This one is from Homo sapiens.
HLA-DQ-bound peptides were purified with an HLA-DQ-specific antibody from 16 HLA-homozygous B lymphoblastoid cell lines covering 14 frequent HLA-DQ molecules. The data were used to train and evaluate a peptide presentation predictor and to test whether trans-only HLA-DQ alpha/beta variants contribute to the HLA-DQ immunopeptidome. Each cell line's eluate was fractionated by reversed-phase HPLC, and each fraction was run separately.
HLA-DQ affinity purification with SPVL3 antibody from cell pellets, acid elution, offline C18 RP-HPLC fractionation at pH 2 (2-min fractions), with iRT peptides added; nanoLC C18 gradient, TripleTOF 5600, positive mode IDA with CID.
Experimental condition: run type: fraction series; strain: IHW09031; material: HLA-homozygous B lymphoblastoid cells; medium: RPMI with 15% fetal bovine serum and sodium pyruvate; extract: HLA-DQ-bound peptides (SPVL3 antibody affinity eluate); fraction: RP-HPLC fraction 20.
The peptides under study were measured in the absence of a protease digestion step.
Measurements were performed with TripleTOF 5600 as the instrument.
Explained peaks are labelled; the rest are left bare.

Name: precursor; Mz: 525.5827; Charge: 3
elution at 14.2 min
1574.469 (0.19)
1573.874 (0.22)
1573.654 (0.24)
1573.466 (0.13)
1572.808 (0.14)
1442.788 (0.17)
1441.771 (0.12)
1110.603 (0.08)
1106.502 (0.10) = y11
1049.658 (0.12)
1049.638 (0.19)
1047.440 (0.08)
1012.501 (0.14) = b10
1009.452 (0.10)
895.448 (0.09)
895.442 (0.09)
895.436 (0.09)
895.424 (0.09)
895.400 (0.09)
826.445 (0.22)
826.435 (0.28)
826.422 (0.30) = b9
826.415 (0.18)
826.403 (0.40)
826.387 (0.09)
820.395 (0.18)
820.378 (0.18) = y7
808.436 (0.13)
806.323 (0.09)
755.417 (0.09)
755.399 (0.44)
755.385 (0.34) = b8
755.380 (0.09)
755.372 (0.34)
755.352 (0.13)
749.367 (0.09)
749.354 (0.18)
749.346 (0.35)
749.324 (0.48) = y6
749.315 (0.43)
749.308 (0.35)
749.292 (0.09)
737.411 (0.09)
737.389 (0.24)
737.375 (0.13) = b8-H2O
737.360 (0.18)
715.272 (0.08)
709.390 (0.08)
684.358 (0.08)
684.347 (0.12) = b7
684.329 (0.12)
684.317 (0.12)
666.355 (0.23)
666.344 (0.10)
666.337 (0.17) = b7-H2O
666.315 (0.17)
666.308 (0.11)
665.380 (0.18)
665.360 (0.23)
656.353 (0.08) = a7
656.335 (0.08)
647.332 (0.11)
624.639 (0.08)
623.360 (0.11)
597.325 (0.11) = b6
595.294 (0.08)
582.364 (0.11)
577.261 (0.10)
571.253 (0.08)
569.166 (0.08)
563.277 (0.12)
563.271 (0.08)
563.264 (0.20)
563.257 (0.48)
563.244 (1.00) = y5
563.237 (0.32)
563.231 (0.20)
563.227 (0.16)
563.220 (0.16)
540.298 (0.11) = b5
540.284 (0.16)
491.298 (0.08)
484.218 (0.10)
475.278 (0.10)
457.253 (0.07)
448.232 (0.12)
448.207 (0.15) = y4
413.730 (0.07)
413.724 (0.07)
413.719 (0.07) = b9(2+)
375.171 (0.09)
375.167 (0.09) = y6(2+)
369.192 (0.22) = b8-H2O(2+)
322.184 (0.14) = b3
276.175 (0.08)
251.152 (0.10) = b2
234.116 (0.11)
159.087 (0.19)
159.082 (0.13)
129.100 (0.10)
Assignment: LHAFAGSAAWDDSAR
Reliability: 0.99
Competing matches: n/a
Modified residues: none
Calculated mass: 1573.7274 Da
Precursor mass error: -0.7 ppm
Bond coverage: 10 of 14
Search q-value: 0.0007
Protein match: Protein tyrosine phosphatase receptor type C-associated protein (PTPRCAP, Q14761)
Precursor neutral mass: 1573.726 Da